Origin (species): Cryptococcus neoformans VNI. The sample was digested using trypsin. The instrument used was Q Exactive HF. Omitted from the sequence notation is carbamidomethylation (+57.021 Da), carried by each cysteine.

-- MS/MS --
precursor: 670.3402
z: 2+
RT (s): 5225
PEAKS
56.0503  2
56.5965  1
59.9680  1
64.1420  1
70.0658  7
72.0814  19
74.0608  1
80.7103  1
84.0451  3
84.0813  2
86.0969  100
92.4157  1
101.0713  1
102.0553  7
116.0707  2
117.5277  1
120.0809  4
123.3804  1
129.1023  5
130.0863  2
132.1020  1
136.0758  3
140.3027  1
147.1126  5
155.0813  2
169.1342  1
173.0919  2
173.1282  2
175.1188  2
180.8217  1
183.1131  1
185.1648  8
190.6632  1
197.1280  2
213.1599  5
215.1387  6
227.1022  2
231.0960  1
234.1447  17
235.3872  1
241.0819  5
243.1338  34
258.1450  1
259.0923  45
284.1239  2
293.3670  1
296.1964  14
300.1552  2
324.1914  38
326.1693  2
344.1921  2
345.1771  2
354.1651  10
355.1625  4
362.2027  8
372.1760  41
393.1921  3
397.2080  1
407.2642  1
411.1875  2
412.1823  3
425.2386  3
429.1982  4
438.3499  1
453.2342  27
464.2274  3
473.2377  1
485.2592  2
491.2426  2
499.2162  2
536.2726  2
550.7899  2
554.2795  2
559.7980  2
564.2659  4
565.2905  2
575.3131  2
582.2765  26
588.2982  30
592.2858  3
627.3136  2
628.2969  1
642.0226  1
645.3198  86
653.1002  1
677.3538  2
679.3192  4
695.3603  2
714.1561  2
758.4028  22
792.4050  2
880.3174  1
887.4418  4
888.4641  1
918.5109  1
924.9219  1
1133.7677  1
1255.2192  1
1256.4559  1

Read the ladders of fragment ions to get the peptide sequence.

For precursor m/z 670.3402 and charge 2+: neutral mass 1338.666 Da.

Here is the y series, read from the C-terminus and starting from water plus a proton (19.018):
y1 147.1126: +128.0948 = K
y2 234.1447: +87.0321 = S
y3 362.2027: +128.0580 = Q
y4 491.2426: +129.0399 = E
y5 588.2982: +97.0556 = P
y6 645.3198: +57.0216 = G
y7 758.4028: +113.0830 = L/I
y8 887.4418: +129.0390 = E
The last y ion falls 452.23 short of MH+, which corresponds to a gap of unknown composition

b-ion ladder, read starting at the N-terminus, from a single proton (1.007):
b 324.1914: +323.1841 = a gap of unknown composition
b 453.2342: +129.0428 = E
b 582.2765: +129.0423 = E
b 695.3603: +113.0838 = L/I

Partial sequence: [gap 323.1841]EELGPEQSK. Leu and Ile weigh the same, so both are written L.

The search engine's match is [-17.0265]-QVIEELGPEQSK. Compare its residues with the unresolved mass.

Gap 323.1841 -> [-17.0265]-QVI (323.185)
Peptide mass: 1338.667 Da (calculated).

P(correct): 99%
What each peak is:
- y1, 147.1126
- y2, 234.1447
- y3, 362.2027
- y4, 491.2426
- y5, 588.2982
- y6, 645.3198
- y7, 758.4028
- y8, 887.4418
- y10^2+, 565.2905
- b3, 324.1914
- b4, 453.2342
- b5, 582.2765
- b6, 695.3603
- y1-H2O, 129.1023
- y1-NH3, 130.0863
- y3-H2O, 344.1921
- y3-NH3, 345.1771
- y4-H2O, 473.2377
- y6-H2O, 627.3136
- y6-NH3, 628.2969
- b5-H2O, 564.2659
- b6-H2O, 677.3538
- a1, 84.0451
- a2, 183.1131
- a3, 296.1964
- a4, 425.2386
- a5, 554.2795
- int GP, 155.0813
- int VI-CO, 185.1648
- int VI, 213.1599
- int IE-CO, 215.1387
- int PE, 227.1022
- int EE-CO, 231.0960
- int EE-H2O, 241.0819
- int IE, 243.1338
- int EE, 259.0923
- int GPE, 284.1239
- int ELG, 300.1552
- int IEE-H2O, 354.1651
- int PEQ, 355.1625
- int IEE, 372.1760
- int ELGP, 397.2080
- int GPEQ, 412.1823
- int EELG, 429.1982
- int IEEL, 485.2592
- imm. P, 70.0658
- imm. V, 72.0814
- imm. K-NH3, 84.0813
- imm. L/I, 86.0969
- imm. Q, 101.0713
- imm. E, 102.0553